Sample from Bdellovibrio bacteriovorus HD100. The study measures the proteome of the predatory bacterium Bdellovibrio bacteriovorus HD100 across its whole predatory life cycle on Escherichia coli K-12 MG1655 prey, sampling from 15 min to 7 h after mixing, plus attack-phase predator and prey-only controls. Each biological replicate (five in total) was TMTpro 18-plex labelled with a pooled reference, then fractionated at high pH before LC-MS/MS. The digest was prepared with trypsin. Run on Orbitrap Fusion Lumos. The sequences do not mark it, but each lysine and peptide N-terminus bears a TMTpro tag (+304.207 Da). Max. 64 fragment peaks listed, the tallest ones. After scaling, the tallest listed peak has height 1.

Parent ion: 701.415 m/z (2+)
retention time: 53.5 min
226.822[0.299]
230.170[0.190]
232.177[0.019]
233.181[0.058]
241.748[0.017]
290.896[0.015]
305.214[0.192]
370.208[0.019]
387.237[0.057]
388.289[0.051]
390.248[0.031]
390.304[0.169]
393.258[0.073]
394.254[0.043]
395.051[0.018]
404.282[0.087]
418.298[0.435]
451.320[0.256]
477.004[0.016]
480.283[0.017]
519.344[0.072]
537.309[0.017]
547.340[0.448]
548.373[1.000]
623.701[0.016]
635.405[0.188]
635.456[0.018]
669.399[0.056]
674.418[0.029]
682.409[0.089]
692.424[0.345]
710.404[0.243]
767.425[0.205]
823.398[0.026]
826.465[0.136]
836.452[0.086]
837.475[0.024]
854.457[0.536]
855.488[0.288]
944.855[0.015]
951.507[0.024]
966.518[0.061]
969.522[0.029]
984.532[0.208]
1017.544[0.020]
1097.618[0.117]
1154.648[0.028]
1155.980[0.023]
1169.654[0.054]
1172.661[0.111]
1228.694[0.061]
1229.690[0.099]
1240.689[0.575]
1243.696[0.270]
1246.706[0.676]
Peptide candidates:
#1 LEYGSPK	high, 99%
Modified residues: only the fixed ones
Theoretical neutral mass: 1400.8161 Da
Source protein: HD-hydrolase domain containing protein (Bd3117, Q6MIN6)
Protein's organism: Bdellovibrio bacteriovorus
Residues the ladder does not order: none
Fragment assignments: 451.320 -> y1 +K, 548.373 -> y2 +P, 635.405 -> y3 +S, 692.424 -> y4 +G, 855.488 -> y5 +Y, 984.532 -> y6 +E, 418.298 -> b1 +L, 547.340 -> b2 +E, 710.404 -> b3 +Y, 767.425 -> b4 +G, 854.457 -> b5 +S, 951.507 -> b6 +P, 674.418 -> y4-H2O, 837.475 -> y5-H2O, 966.518 -> y6-H2O, 836.452 -> b5-H2O, 390.304 -> a1, 519.344 -> a2, 682.409 -> a3, 826.465 -> a5, 305.214 -> whole tag